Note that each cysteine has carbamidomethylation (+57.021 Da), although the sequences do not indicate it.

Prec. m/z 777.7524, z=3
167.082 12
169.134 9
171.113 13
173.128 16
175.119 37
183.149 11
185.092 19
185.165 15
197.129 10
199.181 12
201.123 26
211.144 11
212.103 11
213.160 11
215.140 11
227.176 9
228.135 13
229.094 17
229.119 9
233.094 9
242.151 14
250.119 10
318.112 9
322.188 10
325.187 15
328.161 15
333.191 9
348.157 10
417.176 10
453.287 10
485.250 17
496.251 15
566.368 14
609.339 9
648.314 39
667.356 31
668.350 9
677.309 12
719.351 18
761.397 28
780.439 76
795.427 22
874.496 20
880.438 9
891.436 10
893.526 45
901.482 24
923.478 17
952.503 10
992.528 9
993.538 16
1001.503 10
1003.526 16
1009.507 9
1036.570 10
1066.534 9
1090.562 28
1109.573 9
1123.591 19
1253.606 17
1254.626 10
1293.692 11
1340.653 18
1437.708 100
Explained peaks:
* 175.119 = y1
* 322.188 = y2
* 485.250 = y3
* 648.314 = y4
* 761.397 = y5
* 874.496 = y6
* 1003.526 = y7
* 1090.562 = y8
* 1253.606 = y9
* 1340.653 = y10
* 1437.708 = y11
* 719.351 = y11++
* 229.094 = b3
* 328.161 = b4
* 667.356 = b7
* 780.439 = b8
* 893.526 = b9
* 993.538 = y16-NH3++
* 167.082 = internal PS-H2O
* 183.149 = internal IP-CO
* 185.092 = internal PS
* 199.181 = internal II-CO
* 211.144 = internal IP
* 212.103 = internal PN
* 227.176 = internal II
* 228.135 = internal NI
* 325.187 = internal PNI
* 348.157 = internal PSY
Call: NGGVKPNIIPSYSELIYYFR at M+1 - fairly high
PTMs: none
Formula: C110H164N26O30
Explained intensity: 61%
Cleavages seen: 15 of 19
Neutral mass: 2330.235 Da (M+1 peak)

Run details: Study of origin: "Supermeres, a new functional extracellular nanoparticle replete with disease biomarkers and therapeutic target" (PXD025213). Sample source (organism): Homo sapiens. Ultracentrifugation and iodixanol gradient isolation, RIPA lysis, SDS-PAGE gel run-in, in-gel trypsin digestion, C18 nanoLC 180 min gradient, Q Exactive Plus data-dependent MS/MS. Cleaved with trypsin. MS2 spectra: HCD, acquired on Q Exactive Plus.